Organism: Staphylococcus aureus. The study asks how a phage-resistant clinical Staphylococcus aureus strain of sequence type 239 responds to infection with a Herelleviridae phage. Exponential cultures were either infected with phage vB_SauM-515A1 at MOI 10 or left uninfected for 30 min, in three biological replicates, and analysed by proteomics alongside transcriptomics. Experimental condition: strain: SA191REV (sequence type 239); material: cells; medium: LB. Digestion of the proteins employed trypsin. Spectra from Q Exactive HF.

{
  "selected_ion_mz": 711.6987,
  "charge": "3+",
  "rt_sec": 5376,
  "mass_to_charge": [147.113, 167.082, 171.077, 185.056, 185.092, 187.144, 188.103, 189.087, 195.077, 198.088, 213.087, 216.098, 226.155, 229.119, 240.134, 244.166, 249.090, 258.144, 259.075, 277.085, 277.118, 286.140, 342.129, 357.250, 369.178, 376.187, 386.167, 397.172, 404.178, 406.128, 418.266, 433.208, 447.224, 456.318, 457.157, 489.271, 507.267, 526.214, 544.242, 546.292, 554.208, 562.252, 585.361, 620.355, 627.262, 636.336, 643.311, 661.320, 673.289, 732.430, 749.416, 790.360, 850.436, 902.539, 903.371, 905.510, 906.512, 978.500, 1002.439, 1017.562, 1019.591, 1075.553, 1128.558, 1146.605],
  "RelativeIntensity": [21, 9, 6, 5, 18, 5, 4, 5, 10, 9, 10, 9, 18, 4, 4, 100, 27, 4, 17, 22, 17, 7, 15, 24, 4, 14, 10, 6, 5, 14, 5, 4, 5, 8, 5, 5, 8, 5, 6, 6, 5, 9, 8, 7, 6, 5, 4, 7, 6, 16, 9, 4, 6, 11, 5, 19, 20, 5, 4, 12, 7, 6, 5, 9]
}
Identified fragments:
507.267 → y4
620.355 → y5 +I
850.436 → y7 +TE
978.500 → y9 +GA
1075.553 → y10 +P
258.144 → b3 +LGS
240.134 → b3-H2O
Candidates:
1) LGSLLAGTEESPGATEIFQGR (90%)
Mods: none | Elemental formula: C92H149N25O33 | Calculated mass: 2132.0750 Da | Precursor error: -0.3 ppm | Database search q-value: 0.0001 | Species: Staphylococcus aureus | Observed mass: 2132.074 Da
Likely interfering peptide: M[Oxidation]EEDGLFEVLPK/2 at m/z 711.84, with y1 147.113, y2 244.166, b2 277.085, y3 357.250, b3 406.128, y4 456.318, y5 585.361, y6 732.430, y8 902.539, y9 1017.562, y10 1146.605